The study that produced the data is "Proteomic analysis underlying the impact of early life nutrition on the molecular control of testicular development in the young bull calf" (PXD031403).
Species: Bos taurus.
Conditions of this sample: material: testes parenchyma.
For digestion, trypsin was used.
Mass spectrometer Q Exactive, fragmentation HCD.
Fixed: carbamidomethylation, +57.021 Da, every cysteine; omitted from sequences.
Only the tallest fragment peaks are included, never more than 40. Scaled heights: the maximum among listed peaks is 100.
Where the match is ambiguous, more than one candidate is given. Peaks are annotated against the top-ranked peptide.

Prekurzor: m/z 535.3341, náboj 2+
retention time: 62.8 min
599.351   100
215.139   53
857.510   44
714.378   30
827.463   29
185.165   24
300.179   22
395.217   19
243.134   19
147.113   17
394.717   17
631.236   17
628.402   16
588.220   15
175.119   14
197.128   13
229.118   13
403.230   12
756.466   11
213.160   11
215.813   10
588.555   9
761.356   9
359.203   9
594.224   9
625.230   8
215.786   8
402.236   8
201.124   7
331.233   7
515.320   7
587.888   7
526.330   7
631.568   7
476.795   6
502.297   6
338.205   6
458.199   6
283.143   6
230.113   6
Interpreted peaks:
y1 +K 147.113
y4 +TGP 402.236
y5 +I 515.320
y6 +L 628.402
y7 +Q 756.466
y8 +T 857.510
b2 +VL 213.160
y9-H2O++ 476.795
a2 185.165
precursor-H2O++ 526.330
Candidate peptides:
1) VLTQLITGPK, high
Modified residues: none
Chemical formula: C49H88N12O14
Calculated mass: 1068.6543 Da
Error: -0.6 ppm
Bonds covered: 6 of 9
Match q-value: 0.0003
Protein match: Sarcoglycan delta (SGCD, A0AAA9SAY3)
Residues: 117-126
Precursor neutral mass: 1068.654 Da
Residues the ladder does not order: V1-L2, T7-P9